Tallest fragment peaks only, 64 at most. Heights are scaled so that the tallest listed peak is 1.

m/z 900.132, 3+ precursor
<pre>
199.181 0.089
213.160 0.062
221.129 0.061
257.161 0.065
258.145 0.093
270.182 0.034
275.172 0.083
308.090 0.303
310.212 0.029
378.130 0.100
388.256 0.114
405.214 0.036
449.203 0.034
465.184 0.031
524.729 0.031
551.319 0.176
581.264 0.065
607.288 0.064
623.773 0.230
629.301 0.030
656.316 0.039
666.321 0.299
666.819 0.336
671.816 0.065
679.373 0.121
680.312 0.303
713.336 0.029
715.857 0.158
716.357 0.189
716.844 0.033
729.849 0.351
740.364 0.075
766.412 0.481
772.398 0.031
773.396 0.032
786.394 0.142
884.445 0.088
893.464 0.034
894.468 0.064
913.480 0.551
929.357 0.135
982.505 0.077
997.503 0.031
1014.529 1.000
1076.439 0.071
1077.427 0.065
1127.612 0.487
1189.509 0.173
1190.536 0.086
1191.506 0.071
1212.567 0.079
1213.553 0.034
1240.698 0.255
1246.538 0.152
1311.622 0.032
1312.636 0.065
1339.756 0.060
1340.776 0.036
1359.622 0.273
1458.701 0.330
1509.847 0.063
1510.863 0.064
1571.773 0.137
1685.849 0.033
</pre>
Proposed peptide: FN[Deamidated]DVGEEHFIGLVLITFSQYLQK
Estimated confidence: 0.98
Molecular formula: C127H188N28O37 | Bond coverage: 15 of 22 | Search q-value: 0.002 | Precursor neutral mass: 2697.374 Da
Annotated peaks: 275.172 (y2), 388.256 (y3), 551.319 (y4), 679.373 (y5), 766.412 (y6), 913.480 (y7), 1014.529 (y8), 1127.612 (y9), 1240.698 (y10), 1339.756 (y11), 1509.847 (y13), 378.130 (b3), 929.357 (b8), 465.184 (b8++), 1076.439 (b9), 1189.509 (b10), 1246.538 (b11), 623.773 (b11++), 1359.622 (b12), 680.312 (b12++), 1458.701 (b13), 729.849 (b13++), 1571.773 (b14), 786.394 (b14++), 893.464 (b16++), 257.161 (y2-H2O), 258.145 (y2-NH3), 997.503 (y8-NH3), 884.445 (b16-H2O++), 894.468 (prec-NH3+++), 213.160 (internal LV), 270.182 (internal GLV), 405.214 (internal QYL)

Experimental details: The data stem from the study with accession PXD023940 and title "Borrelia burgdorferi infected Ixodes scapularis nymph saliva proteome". The sample: organism: Ixodes scapularis; material: saliva. The digesting enzyme was trypsin. Instrument for these spectra: Q Exactive.